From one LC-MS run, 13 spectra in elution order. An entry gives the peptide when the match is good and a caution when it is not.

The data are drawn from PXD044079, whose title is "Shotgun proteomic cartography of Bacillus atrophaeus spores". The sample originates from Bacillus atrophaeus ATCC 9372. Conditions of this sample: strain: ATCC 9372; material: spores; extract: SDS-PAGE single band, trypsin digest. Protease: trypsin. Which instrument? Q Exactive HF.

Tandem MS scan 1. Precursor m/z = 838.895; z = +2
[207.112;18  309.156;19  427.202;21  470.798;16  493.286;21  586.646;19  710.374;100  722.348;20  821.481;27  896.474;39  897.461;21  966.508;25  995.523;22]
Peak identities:
mz,ion
427.202,y3 +HDR
896.474,y7
995.523,y8 +V
207.112,a2
493.286,int(VQKH)
Putative peptide: SFGC[Carbamidomethyl]ETVNVQKHDR [60%]

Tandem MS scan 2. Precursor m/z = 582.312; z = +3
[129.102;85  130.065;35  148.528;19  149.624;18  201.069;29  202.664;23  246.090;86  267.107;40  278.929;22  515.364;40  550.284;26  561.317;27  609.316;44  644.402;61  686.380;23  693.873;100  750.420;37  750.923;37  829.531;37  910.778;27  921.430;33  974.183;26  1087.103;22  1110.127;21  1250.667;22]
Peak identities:
mz,ion
515.364,y4
644.402,y5 +E
829.531,y7 +GK
693.873,y11²⁺
750.420,y12²⁺ +I
246.090,b2 +MN
129.102,y1-H2O
750.923,y12²⁺ iso1
Putative peptide: MNIHEYQGKEVLRK [90%]
Protein's organism: Bacillus atrophaeus
Residues whose order the peaks leave open: M1-N2, H4-Q7, G8-K9, V11-K14

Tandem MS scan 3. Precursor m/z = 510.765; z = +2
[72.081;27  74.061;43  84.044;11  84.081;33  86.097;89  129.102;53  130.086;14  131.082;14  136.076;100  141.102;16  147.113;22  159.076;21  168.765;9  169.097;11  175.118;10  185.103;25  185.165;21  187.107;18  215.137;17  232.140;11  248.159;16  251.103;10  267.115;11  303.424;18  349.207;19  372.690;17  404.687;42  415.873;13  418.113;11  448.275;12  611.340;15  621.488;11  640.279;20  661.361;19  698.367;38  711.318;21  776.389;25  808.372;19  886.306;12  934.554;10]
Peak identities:
mz,ion
147.113,y1 +K
640.279,y6
711.318,y7 +A
808.372,y8 +P
404.687,y8²⁺
129.102,y1-H2O
130.086,y1-NH3
372.690,y8-CH4SO²⁺
185.165,a2
72.081,immonium V
74.061,immonium T
84.081,immonium K-NH3
86.097,immonium L/I
Putative peptide: LVPAGTGMM[Oxidation]K [50%]; LVPAGTGM[Oxidation]MK [40%]
Protein's organism: Bacillus atrophaeus
Further peaks fit a co-eluting peptide: TGYSYVTTK (2+, m/z 510.26): b2 159.076, y2 248.159, y3 349.207, y4 448.275, y5 611.340, y6 698.367

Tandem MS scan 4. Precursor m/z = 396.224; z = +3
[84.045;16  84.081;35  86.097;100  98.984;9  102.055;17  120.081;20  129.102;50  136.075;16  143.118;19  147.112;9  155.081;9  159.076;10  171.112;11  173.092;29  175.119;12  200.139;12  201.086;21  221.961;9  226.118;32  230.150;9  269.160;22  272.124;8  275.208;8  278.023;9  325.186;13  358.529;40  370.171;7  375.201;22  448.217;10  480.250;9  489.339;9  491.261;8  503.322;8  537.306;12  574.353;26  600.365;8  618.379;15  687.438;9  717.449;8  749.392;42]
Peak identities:
mz,ion
175.119,y1 +R
537.306,y4 +AYK
269.160,y4²⁺
749.392,y6 +PD
375.201,y6²⁺
358.529,y9³⁺ +PQV
480.250,y8-NH3²⁺
325.186,int(PQV)
84.045,immonium Q-NH3
84.081,immonium K-NH3
86.097,immonium L/I
136.075,immonium Y
Putative peptide: LPQVPDAYKR [90%]
Protein's organism: Bacillus atrophaeus
Residues whose order the peaks leave open: P2-V4, P5-D6, A7-K9

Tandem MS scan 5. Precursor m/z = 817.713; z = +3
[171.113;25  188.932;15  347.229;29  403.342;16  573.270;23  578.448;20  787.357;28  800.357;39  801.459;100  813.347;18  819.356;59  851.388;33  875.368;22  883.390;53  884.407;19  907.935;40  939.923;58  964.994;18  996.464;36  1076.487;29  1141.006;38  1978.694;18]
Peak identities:
mz,ion
819.356,y14²⁺
883.390,y15²⁺ +Q
939.923,y16²⁺ +I
996.464,y17²⁺ +I
1076.487,y18²⁺ +C[Carbamidomethyl]
1141.006,y19²⁺ +E
171.113,b2 +AV
573.270,b5 +EC[Carbamidomethyl]I
787.357,y14-CH4SO²⁺
851.388,y15-CH4SO²⁺
907.935,y16-CH4SO²⁺
Putative peptide: AVEC[Carbamidomethyl]IIQGSNESM[Oxidation]EQGLERER [90%]
Protein's organism: Bacillus atrophaeus
Residues whose order the peaks leave open: A1-V2, G8-R21

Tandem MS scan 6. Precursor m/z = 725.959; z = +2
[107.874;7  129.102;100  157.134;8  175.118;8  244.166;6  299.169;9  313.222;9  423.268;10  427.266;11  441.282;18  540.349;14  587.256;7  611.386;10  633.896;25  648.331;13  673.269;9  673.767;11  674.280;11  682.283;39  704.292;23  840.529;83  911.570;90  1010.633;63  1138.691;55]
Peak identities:
mz,ion
175.118,y1 +R
840.529,y8
911.570,y9 +A
1010.633,y10 +V
1138.691,y11 +Q
633.896,y12²⁺ +K
313.222,b3 +AIK
441.282,b4 +Q
540.349,b5 +V
611.386,b6 +A
427.266,y4-NH3
423.268,b4-H2O
157.134,a2
299.169,int(QVA)
Putative peptide: AIKQVAPSLVVVAR [90%]
Protein's organism: Bacillus atrophaeus
Residues whose order the peaks leave open: A1-I2, P7-A13

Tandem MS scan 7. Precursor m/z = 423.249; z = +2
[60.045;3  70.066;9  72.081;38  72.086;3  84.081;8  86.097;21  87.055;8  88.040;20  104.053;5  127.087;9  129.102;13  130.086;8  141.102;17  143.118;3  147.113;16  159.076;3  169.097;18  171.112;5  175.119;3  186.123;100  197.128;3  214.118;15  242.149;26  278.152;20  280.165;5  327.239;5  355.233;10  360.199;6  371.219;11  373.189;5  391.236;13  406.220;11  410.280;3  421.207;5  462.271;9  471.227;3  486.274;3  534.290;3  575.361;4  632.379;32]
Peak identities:
mz,ion
147.113,y1 +K
278.152,y2 +M
391.236,y3 +L
462.271,y4 +A
575.361,y5 +L
632.379,y6 +G
214.118,b2 +NV
129.102,y1-H2O
130.086,y1-NH3
87.055,a1
186.123,a2
143.118,int(GL-CO)
171.112,int(GL)
242.149,int(GLA)
355.233,int(GLAL)
72.081,immonium V
84.081,immonium K-NH3
86.097,immonium L/I
104.053,immonium M
Putative peptide: NVGLALMK [99%]
Protein's organism: Bacillus atrophaeus
Residues whose order the peaks leave open: N1-V2

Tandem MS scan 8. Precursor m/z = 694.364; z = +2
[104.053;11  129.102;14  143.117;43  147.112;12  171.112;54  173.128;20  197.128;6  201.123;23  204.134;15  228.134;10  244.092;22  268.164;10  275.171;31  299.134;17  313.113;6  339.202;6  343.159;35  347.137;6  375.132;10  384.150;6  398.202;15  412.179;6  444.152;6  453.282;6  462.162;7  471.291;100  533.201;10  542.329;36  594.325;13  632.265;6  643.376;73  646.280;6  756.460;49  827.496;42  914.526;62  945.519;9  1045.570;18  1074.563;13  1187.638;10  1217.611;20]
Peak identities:
mz,ion
147.112,y1 +K
204.134,y2 +G
275.171,y3 +A
471.291,y5 +PV
542.329,y6 +A
643.376,y7 +T
756.460,y8 +I
827.496,y9 +A
914.526,y10 +S
1045.570,y11 +M
1217.611,y13 +GD
171.112,b2 +VA
228.134,b3 +G
343.159,b4 +D
632.265,b7 +MSA
129.102,y1-H2O
143.117,a2
197.128,int(PV)
244.092,int(AGD)
268.164,int(APV)
339.202,int(APVA)
375.132,int(AGDM)
104.053,immonium M
Putative peptide: VAGDMSAITAPVAGK [99%]
Protein's organism: Bacillus atrophaeus
Residues whose order the peaks leave open: V1-A2, P11-V12

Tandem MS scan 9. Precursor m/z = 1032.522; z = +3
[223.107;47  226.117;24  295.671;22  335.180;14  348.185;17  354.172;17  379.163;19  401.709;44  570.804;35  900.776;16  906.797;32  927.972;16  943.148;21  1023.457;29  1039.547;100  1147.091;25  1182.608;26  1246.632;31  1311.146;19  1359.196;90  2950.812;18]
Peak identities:
mz,ion
295.671,y5²⁺
401.709,y7²⁺ +PD
570.804,y11²⁺
1039.547,y20²⁺
1147.091,y22²⁺ +SQ
1182.608,y23²⁺ +A
1246.632,y24²⁺ +Q
1359.196,y26²⁺ +PQ
379.163,b3 +SYQ
223.107,a2
226.117,int(QP)
354.172,int(QPQ)
Putative peptide: SYQPQQASQPQPQSISSIPAGIPDGTTRR [90%]
Protein's organism: Bacillus atrophaeus
Residues whose order the peaks leave open: S1-Q3, P4-Q5, S8-Q9, P10-I18, P19-I22, P23-D24, G25-R29

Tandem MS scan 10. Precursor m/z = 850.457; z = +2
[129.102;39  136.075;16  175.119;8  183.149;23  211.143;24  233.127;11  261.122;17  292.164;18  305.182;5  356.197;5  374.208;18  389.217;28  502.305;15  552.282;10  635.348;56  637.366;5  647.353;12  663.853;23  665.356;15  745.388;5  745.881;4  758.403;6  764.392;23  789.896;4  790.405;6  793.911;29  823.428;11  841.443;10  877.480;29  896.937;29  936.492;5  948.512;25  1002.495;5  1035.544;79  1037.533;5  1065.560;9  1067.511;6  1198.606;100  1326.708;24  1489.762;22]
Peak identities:
mz,ion
175.119,y1 +R
635.348,y5
764.392,y6 +E
877.480,y7 +L
948.512,y8 +A
1035.544,y9 +S
1198.606,y10 +Y
1326.708,y11 +K
663.853,y11²⁺
1489.762,y12 +Y
745.388,y12²⁺
793.911,y13²⁺ +P
211.143,b2 +LP
374.208,b3 +Y
502.305,b4 +K
665.356,b5 +Y
823.428,b7 +SA
1065.560,b9 +LE
356.197,b3-H2O
647.353,b5-H2O
183.149,a2
637.366,a5
841.443,prec-H2O²⁺
233.127,int(PY-CO)
261.122,int(PY)
292.164,int(YK)
389.217,int(PYK)
552.282,int(PYKY)
136.075,immonium Y
Putative peptide: LPYKYSALEPYISR [99%]
Protein's organism: Bacillus atrophaeus
Residues whose order the peaks leave open: P10-S13

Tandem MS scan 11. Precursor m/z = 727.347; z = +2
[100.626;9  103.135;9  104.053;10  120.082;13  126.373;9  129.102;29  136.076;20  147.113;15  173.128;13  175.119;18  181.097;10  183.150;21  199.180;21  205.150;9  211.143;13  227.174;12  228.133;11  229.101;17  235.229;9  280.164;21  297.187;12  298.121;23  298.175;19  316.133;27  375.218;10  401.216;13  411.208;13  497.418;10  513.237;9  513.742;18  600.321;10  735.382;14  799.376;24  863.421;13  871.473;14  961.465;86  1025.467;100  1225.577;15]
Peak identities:
mz,ion
175.119,y1 +R
1025.467,y9
513.237,y9²⁺
1225.577,y11 +SL
229.101,b2 +MP
316.133,b3 +S
799.376,b8
735.382,y7-CH4SO
961.465,y9-CH4SO
298.121,b3-H2O
411.208,b4-H2O
280.164,int(PSL-H2O)
298.175,int(PSL)
104.053,immonium M
120.082,immonium F
Putative peptide: MPSLPESGFVM[Oxidation]SR [90%]
Protein's organism: Bacillus atrophaeus
Residues whose order the peaks leave open: M1-P2, P5-G8, F9-S12

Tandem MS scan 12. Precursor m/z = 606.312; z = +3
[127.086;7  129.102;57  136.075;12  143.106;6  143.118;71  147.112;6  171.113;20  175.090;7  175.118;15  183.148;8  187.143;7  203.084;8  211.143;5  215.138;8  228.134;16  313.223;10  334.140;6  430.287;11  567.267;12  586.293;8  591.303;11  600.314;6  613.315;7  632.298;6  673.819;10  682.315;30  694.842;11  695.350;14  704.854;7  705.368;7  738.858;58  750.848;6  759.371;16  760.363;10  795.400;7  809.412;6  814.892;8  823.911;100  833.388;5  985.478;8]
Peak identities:
mz,ion
175.118,y1 +R
430.287,y3 +RV
567.267,y9²⁺
682.315,y11²⁺ +TE
738.858,y12²⁺ +L
795.400,y13²⁺ +I
823.911,y14²⁺ +G
171.113,b2 +AV
228.134,b3 +G
143.118,a2
600.314,prec-H2O³⁺
187.143,int(LT-CO)
215.138,int(LT)
Putative peptide: AVGILTEMQAEEDRVR [90%]
Protein's organism: Bacillus atrophaeus
Residues whose order the peaks leave open: A1-V2, T6-E7, M8-D13, R14-V15

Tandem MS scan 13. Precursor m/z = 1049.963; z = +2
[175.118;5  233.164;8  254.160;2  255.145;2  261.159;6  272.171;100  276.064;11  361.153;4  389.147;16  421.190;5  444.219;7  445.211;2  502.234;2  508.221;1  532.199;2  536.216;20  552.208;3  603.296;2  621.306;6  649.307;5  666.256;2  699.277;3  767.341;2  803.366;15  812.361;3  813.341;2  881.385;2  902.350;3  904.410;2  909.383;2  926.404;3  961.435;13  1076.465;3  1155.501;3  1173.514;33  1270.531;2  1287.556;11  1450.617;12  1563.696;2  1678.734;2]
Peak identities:
mz,ion
175.118,y1 +R
272.171,y2 +P
444.219,y4 +GD
803.366,y7 +PFD
904.410,y8 +T
961.435,y9 +G
1076.465,y10 +D
1173.514,y11 +P
1287.556,y12 +N
1450.617,y13 +Y
1563.696,y14 +I
1678.734,y15 +D
261.159,b2 +FI
421.190,b3 +C[Carbamidomethyl]
536.216,b4 +D
812.361,b6 +IY
926.404,b7 +N
254.160,y2-H2O
255.145,y2-NH3
1155.501,y11-H2O
1270.531,y12-NH3
909.383,b7-NH3
233.164,a2
508.221,a4
276.064,int(C[Carbamidomethyl]D)
389.147,int(IC[Carbamidomethyl]D)
502.234,int(IC[Carbamidomethyl]DI)
532.199,int(PFDGD)
552.208,int(C[Carbamidomethyl]DIY)
Putative peptide: FIC[Carbamidomethyl]DIYNPDGTPFDGDPR [99%]
Protein's organism: Bacillus atrophaeus
Residues whose order the peaks leave open: F1-I2, P12-D14, G15-D16